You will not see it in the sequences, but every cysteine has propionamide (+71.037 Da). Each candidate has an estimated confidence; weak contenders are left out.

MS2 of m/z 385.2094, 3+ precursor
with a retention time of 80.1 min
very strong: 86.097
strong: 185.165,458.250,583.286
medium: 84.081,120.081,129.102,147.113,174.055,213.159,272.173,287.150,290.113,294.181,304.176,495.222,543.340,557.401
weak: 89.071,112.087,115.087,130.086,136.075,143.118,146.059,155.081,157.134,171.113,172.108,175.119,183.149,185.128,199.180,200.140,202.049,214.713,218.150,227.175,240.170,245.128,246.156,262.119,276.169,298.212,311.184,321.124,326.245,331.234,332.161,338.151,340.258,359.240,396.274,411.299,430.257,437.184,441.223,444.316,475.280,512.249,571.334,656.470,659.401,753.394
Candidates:
#1 FRPGIAW[Dioxidation]FK (fairly high)
Chemical formula: C57H80N14O12
Theoretical neutral mass: 1152.6080 Da
Mass error: -1.4 ppm
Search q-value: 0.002
Neutral mass: 1152.606 Da
Peak assignments: [(84.081, "Imm-K-NH3"), (86.097, "Imm-L/I"), (112.087, "Imm-R-NH3"), (120.081, "Imm-F"), (129.102, "y1-H2O"), (130.086, "y1-NH3"), (143.118, "internal GI-CO"), (147.113, "y1"), (155.081, "internal PG"), (157.134, "internal IA-CO"), (171.113, "internal GI"), (185.128, "internal IA"), (262.119, "internal AW[Dioxidation]-CO"), (276.169, "y2-H2O"), (287.150, "b2-NH3"), (290.113, "internal AW[Dioxidation]"), (294.181, "y2"), (304.176, "b2"), (311.184, "internal RPG"), (430.257, "a4"), (437.184, "internal AW[Dioxidation]F"), (441.223, "b4-NH3"), (458.250, "b4"), (495.222, "y3-NH3"), (512.249, "y3"), (543.340, "a5"), (571.334, "b5"), (583.286, "y4"), (753.394, "y6")]

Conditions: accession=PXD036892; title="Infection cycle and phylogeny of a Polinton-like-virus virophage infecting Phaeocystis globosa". Conditions of this sample: method: Q Exactive HF. enzyme=trypsin. How were the ions fragmented? By HCD.